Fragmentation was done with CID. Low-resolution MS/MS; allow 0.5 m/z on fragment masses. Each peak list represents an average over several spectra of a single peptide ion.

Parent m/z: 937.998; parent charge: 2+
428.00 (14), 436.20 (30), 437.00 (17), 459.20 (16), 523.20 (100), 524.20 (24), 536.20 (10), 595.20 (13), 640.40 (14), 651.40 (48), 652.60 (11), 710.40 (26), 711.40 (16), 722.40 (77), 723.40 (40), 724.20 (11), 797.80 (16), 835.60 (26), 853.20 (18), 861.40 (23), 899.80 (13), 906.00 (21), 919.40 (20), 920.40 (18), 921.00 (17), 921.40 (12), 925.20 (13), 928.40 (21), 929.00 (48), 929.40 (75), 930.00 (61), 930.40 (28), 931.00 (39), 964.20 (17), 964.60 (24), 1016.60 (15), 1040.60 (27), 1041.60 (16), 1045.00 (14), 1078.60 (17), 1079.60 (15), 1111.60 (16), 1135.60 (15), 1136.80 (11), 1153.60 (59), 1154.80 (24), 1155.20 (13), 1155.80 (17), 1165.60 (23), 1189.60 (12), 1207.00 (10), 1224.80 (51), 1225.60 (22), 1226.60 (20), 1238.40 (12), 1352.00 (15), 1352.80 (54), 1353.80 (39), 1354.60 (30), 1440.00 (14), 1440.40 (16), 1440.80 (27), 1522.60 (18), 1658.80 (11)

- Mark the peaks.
  436.20 is y(4), 523.20 is y(5), 651.40 is y(6), 722.40 is y(7), 835.60 is y(8), 964.60 is y(9), 1078.60 is y(10), 1165.60 is y(11), 853.20 is y(16)(2+), 710.40 is b(7), 1040.60 is b(10), 1153.60 is b(11), 1224.80 is b(12), 1352.80 is b(13), 1440.00 is b(14), 1135.60 is b(11)-18, 929.40 is p-18(2+), 524.20 is y(5) M+1, 652.60 is y(6) M+1, 711.40 is b(7) M+1, 723.40 is y(7) M+1, 1041.60 is b(10) M+1, 1079.60 is y(10) M+1, 1353.80 is b(13) M+1

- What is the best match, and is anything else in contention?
  AVELLLASNEIAQSM[Oxidation]AAK, 0.99

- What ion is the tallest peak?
  Peak m/z 523.20 -> y(5): the last 5 residues (SMAAK), charge 1+.